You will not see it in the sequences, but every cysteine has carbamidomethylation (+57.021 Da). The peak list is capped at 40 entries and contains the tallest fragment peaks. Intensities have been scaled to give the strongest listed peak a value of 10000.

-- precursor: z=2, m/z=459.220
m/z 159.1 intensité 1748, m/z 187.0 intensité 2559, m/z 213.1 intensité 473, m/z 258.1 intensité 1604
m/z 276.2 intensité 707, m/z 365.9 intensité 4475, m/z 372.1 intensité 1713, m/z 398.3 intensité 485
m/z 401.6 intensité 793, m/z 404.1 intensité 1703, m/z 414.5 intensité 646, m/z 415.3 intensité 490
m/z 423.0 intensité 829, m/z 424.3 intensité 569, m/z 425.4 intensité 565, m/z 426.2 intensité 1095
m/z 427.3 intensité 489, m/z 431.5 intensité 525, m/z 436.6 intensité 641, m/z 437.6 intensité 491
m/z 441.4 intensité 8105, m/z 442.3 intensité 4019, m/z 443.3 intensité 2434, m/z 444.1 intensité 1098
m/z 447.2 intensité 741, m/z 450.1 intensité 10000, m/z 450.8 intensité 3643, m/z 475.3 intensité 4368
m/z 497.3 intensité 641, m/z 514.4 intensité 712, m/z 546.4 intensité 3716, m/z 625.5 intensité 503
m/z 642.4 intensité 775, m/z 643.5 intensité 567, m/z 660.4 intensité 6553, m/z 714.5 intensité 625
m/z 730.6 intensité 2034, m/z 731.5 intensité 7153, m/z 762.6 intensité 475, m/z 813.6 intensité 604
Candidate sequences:
1. DAANAAQEK | 0.99
Theoretical neutral mass: 916.4250 Da | Backbone bonds with an ion: 6 of 8 | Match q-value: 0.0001 | Source protein: Isocitrate dehydrogenase [NADP] (icd, P65099) | Location: 263-271 | Protein's organism: Staphylococcus aureus | Measured neutral mass: 916.425 Da | Order not shown by the fragments: D1-A2, E8-K9
Peak identities: 276.2 is y2 | 404.1 is y3 | 475.3 is y4 | 546.4 is y5 | 660.4 is y6 | 731.5 is y7 | 187.0 is b2 | 258.1 is b3 | 372.1 is b4 | 514.4 is b6 | 714.5 is y7-NH3 | 426.2 is b5-NH3 | 497.3 is b6-NH3 | 159.1 is a2 | 450.1 is precursor-H2O^2

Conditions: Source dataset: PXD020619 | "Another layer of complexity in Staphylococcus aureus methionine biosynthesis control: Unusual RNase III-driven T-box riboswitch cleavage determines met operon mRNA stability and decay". The sample comes from Staphylococcus aureus subsp. aureus str. Newman. The proteins were cleaved with trypsin. The spectra were recorded with CID fragmentation. Fragment tolerance: 0.5 m/z.